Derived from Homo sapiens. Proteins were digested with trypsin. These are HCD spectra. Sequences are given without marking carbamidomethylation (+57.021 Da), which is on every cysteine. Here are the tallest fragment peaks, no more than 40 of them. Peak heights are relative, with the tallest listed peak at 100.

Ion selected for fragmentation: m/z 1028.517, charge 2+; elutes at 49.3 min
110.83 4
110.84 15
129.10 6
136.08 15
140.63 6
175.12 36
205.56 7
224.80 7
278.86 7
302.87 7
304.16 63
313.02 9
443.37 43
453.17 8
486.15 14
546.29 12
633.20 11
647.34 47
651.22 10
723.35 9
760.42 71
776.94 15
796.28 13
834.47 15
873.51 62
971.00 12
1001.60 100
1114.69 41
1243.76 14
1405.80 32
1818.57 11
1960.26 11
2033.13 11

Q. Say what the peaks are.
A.
136.08 → imm(Y)
175.12 → y(1)
304.16 → y(2)
486.15 → b(5)-18
546.29 → y(4)
633.20 → b(6)-18
647.34 → y(5)
651.22 → b(6)
760.42 → y(6)
776.94 → y(12)^2
796.28 → b(7)-18
834.47 → y(13)^2
873.51 → y(7)
971.00 → y(16)^2
1001.60 → y(8)
1114.69 → y(9)
1405.80 → y(11)

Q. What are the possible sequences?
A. {"DGTDDFYQLKILTLEER": "high"}

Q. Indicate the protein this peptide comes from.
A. Serine/threonine-protein kinase 40 (STK40, Q8N2I9), residues 57 to 73.

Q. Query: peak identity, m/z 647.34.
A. m/z 647.34, ion y(5), the last 5 residues (TLEER), charge 1+.

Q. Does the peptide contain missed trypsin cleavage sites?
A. The enzyme failed to cut after K10, giving a count of 1.

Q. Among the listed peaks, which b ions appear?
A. b6.